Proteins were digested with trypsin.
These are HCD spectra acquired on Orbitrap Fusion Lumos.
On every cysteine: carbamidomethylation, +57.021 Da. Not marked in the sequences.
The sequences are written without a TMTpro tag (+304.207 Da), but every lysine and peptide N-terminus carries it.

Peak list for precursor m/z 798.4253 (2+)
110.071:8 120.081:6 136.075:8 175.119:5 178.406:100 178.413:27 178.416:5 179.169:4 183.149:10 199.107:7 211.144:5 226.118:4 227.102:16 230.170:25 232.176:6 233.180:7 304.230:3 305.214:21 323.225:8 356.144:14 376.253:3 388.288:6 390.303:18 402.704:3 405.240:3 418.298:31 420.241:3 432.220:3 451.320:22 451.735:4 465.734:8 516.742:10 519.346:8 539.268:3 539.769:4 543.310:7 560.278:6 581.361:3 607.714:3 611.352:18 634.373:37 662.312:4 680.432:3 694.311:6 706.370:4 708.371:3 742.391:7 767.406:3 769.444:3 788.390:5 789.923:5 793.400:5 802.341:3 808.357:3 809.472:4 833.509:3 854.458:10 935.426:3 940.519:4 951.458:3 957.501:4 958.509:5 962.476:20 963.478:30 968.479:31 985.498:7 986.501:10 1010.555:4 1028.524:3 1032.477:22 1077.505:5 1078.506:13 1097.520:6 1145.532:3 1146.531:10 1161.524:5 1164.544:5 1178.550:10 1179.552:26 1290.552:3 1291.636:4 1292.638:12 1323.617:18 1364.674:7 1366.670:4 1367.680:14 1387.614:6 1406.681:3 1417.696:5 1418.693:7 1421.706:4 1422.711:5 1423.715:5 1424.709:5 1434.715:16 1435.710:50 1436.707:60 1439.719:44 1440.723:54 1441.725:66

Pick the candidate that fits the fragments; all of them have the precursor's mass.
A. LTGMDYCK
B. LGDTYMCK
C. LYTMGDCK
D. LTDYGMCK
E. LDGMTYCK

LTDYGMCK, labeled D. Matched b and y ions by option: 8 for A, 8 for B, 7 for C, 12 for D and 6 for E.

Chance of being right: 0.95
Peak labels:
m/z 451.320: y1+
m/z 611.352: y2+
m/z 742.391: y3+
m/z 962.476: y5+
m/z 1077.505: y6+
m/z 1178.550: y7+
m/z 418.298: b1+
m/z 519.346: b2+
m/z 634.373: b3+
m/z 854.458: b5+
m/z 985.498: b6+
m/z 1145.532: b7+
m/z 1161.524: y7-NH3+
m/z 390.303: a1+
m/z 957.501: a6+
m/z 136.075: imm. Y
m/z 305.214: cleaved tag
m/z 958.509: a6+ isotope